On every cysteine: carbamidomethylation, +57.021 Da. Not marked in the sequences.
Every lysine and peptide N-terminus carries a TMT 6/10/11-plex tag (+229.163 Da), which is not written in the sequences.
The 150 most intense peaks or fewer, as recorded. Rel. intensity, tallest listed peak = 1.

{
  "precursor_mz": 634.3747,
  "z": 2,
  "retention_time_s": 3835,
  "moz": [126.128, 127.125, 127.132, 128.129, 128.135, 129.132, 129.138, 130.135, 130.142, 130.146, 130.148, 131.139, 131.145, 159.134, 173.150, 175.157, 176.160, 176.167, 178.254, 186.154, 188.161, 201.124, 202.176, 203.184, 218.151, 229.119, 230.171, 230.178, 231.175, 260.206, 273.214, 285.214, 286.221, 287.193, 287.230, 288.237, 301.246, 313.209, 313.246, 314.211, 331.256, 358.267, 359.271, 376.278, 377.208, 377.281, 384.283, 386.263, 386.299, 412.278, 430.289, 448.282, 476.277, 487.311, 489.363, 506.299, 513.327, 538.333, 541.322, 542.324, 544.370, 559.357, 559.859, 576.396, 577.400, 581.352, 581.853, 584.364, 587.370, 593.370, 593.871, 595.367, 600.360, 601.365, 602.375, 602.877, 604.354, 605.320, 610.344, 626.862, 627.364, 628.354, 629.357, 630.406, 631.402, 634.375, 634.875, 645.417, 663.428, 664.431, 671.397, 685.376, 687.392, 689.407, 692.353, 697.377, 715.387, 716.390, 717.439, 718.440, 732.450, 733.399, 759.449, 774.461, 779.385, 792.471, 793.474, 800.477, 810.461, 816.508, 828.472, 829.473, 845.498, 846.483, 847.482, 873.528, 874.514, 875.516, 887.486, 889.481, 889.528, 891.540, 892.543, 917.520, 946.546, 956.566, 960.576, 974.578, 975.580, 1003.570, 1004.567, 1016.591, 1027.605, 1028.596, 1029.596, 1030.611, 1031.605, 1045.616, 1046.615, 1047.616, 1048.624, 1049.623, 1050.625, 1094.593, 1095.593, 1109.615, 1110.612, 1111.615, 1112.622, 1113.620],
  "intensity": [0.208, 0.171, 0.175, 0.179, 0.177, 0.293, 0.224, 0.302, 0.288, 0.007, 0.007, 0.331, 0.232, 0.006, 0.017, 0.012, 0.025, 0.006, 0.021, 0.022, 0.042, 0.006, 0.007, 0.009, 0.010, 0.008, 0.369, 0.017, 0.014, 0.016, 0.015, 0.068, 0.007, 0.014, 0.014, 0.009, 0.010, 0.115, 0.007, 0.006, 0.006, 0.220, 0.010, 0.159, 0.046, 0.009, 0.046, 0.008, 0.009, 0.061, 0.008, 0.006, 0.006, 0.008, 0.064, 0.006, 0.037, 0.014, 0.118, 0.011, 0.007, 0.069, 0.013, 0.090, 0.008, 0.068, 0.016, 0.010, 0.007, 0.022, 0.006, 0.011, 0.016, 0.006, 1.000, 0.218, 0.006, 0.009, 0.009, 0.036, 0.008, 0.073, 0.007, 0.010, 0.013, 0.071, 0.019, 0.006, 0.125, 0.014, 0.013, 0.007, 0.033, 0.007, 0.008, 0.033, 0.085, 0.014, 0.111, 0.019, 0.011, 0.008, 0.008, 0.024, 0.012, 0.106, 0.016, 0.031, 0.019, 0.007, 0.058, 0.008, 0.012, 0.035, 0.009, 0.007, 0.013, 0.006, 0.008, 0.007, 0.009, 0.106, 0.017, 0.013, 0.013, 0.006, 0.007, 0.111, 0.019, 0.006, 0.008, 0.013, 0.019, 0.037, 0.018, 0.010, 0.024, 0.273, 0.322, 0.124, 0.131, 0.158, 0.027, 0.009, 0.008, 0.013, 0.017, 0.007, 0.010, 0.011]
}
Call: M(ox)VESSLK
Conf.: 99%
Also possible: none in contention
Elemental formula: C49[13C]8H100N10[15N]2O17S
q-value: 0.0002
From protein: Binding-protein-dependent transport systems inner membrane component (Dhaf_1486, B8FP13)
Position in protein: 115-121
Neutral mass: 1266.735 Da
Order not fixed by the main ion series: none
Labelled peaks:
376.278  y_1
489.363  y_2
576.396  y_3
663.428  y_4
792.471  y_5
891.540  y_6
377.208  b_1
476.277  b_2
605.320  b_3
692.353  b_4
779.385  b_5
358.267  y_1-H2O
645.417  y_4-H2O
774.461  y_5-H2O
873.528  y_6-H2O
874.514  y_6-NH3
412.278  b_2-CH4SO
541.322  b_3-CH4SO
628.354  b_4-CH4SO
715.387  b_5-CH4SO
828.472  b_6-CH4SO
448.282  a_2
602.375  p-CH4SO^2
634.375  p^2
230.171  whole tag
126.128  reporter
127.125  reporter
127.132  reporter
128.129  reporter
128.135  reporter
129.132  reporter
129.138  reporter
130.135  reporter
130.142  reporter
130.146  reporter
130.148  reporter
131.139  reporter
131.145  reporter
231.175  whole tag iso1
359.271  y_1-H2O iso1
377.281  y_1 iso1
542.324  b_3-CH4SO iso1
577.400  y_3 iso1
602.877  p-CH4SO^2 iso1
629.357  b_4-CH4SO iso1
634.875  p^2 iso1
664.431  y_4 iso1
716.390  b_5-CH4SO iso1
793.474  y_5 iso1
829.473  b_6-CH4SO iso1
875.516  y_6-NH3 iso1
892.543  y_6 iso1

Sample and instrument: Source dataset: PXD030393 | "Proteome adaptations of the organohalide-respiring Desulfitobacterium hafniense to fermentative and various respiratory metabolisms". The sample was taken from Desulfitobacterium hafniense DCB-2. The sample: strain: DCB-2; material: cells; extract: OFF-Gel peptide fraction; fraction: 07. The protein sample was treated with trypsin for digestion. Peptides were fragmented with HCD and the spectra were recorded on Orbitrap Fusion Lumos.